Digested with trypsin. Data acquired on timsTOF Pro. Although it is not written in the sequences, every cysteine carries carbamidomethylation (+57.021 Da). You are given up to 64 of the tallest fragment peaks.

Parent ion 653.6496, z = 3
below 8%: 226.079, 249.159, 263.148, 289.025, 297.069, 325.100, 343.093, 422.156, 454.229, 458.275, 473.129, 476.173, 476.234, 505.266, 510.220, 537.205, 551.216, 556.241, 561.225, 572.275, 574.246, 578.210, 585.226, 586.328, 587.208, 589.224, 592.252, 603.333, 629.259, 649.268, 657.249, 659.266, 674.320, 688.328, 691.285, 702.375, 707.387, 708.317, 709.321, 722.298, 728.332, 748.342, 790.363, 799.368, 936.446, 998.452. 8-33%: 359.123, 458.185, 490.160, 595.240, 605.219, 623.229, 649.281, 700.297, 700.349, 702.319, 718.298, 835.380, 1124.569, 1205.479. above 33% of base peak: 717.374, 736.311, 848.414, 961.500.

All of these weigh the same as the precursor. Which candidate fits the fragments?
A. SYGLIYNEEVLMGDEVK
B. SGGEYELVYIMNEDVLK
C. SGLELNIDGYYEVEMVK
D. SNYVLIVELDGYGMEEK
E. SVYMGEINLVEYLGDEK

B
The b and y ion matches total 1 for A, 10 for B, 1 for C, 1 for D and 1 for E.

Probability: 0.99
Ions assigned: 422.156 (int EYE), 458.185 (int NEDV), 476.173 (b5-H2O), 490.160 (int MNED), 505.266 (int YELV), 603.333 (y5), 605.219 (b6-H2O), 623.229 (b6), 700.349 (y6-NH3), 708.317 (a7), 717.374 (y6), 718.298 (b7-H2O), 736.311 (b7), 835.380 (b8), 848.414 (y7), 936.446 (y16 2+), 961.500 (y8), 998.452 (b9), 1124.569 (y9)